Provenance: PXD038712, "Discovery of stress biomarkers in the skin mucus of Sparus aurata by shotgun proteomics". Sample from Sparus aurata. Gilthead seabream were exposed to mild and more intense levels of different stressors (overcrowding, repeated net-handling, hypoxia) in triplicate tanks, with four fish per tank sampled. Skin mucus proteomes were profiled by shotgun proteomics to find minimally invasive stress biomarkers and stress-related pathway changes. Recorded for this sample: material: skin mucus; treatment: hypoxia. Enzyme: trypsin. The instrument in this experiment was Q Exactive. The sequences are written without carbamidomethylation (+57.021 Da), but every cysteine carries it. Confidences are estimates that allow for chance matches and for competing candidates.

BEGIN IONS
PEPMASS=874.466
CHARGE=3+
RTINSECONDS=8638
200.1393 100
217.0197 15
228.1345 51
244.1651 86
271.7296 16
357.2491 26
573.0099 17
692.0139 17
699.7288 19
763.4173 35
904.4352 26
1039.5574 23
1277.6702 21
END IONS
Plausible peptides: {"NIVEAAAVRDITEASVFDSYILPK": "60%", "something unlisted": "40%"}
Marked peaks: 200.1393 a2, 228.1345 b2, 244.1651 y2, 357.2491 y3, 1039.5574 b10